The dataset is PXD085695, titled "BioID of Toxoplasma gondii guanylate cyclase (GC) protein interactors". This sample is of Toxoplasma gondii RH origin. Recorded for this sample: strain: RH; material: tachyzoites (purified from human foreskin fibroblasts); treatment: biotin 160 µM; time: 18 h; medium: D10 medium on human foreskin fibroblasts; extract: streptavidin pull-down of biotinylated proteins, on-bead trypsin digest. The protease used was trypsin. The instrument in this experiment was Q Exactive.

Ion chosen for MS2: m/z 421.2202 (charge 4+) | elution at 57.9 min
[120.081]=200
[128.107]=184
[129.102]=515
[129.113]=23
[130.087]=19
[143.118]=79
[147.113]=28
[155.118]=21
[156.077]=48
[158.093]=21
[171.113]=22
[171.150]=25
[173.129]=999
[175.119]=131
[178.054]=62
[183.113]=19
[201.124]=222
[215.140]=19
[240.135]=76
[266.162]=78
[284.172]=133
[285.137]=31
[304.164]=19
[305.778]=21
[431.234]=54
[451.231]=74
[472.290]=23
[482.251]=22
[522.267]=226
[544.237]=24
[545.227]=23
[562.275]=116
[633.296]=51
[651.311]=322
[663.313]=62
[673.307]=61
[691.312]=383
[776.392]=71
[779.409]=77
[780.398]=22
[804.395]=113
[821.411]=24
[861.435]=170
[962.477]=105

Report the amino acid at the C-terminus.
Arginine (R)

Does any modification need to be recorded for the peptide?
No.

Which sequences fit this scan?
VFREEELKEAFER
Estimated confidence: 0.99

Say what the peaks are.
| m/z | ion |
|---|---|
| 120.081 | F immonium |
| 129.113 | R immonium |
| 158.093 | y1-NH3 |
| 175.119 | y1 |
| 304.164 | y2 |
| 451.231 | y3 |
| 522.267 | y4 |
| 544.237 | internal-REEE |
| 633.296 | y5-H2O |
| 651.311 | y5 |
| 779.409 | y6 |

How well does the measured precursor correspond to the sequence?
The calculated value is m/z 421.2191, and the resulting error is +2.7 ppm.

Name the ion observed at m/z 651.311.
That peak, m/z 651.311, is y5: the last 5 residues (EAFER), charge 1+.

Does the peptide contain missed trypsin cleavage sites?
2, located after R3 and K8.

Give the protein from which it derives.
pyruvate carboxylase (BN1205_032410, V4YQK1), residues 380 to 392.